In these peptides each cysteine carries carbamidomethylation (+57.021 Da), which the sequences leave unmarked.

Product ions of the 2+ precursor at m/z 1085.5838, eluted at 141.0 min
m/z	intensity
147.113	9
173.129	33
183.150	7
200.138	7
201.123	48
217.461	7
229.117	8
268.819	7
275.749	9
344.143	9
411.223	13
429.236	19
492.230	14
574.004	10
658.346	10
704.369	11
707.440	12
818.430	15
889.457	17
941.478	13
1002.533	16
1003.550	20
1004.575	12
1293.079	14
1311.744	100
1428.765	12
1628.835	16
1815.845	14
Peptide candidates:
* SLLDLDSDPVIIANVLETDK | 0.99
PTMs: none; Calculated mass: 2169.1416 Da; Precursor error: +5.3 ppm; Share of listed intensity explained: 68%; Backbone bonds with an ion: 10 of 19; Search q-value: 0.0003; From protein: DNA-3-methyladenine glycosylase II (Bd0253, Q6MR46); Residues the ladder does not order: S1-L2, L3-D4, D6-D8, P9-I11, V15-L16, E17-D19
Marked peaks: 147.113 y1, 173.129 a2, 201.123 b2, 229.117 int LD, 344.143 int DLD, 411.223 b4-H2O, 429.236 b4, 492.230 y4, 704.369 y6, 818.430 y7, 889.457 y8, 1002.533 y9, 1311.744 y12, 1628.835 y15

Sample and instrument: Conditions of this sample: organism: Bdellovibrio bacteriovorus; material: cells; extract: whole cell extract; method: Q Exactive, HCD, 120 min gradient. Proteolytic enzyme: trypsin. Precursors were fragmented using HCD.